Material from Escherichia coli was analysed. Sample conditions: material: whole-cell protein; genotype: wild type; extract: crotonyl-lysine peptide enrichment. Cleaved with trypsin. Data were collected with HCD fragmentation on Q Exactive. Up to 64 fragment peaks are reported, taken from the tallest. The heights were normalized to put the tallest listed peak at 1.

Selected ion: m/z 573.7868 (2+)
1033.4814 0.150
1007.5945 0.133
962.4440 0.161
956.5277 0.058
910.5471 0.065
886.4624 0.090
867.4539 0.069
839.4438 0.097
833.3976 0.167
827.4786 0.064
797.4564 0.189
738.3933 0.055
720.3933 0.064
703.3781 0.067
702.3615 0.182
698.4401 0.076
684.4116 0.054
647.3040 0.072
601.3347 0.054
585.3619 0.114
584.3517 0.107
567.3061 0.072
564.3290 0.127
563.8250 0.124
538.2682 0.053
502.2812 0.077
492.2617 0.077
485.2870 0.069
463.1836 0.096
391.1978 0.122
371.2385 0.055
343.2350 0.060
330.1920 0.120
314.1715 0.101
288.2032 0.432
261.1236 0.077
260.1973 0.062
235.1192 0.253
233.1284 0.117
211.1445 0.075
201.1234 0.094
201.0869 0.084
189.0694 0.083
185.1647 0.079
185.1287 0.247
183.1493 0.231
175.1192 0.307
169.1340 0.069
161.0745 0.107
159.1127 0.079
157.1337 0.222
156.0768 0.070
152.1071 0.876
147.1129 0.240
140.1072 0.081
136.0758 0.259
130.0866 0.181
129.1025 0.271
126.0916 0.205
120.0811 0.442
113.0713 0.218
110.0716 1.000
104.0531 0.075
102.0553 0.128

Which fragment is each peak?
* 175.1192 = y1
* 371.2385 = y2
* 502.2812 = y3
* 702.3615 = y5
* 833.3976 = y6
* 962.4440 = y7
* 1033.4814 = y8
* 185.1287 = b2
* 314.1715 = b3
* 157.1337 = a2
* 102.0553 = immonium E
* 104.0531 = immonium M

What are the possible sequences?
* IAEMEAMK[Crotonyl]R (99%)

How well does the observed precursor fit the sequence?
theoretical_mz=573.7859; error=+1.5 ppm.

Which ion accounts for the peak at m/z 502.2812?
m/z 502.2812 is y3: the last 3 residues (MKR), charge 1+.

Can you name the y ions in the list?
y1, y2, y3, y5, y6, y7 and y8.

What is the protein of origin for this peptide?
Methyl-accepting chemotaxis protein III (trg, P05704), residues 86 to 94.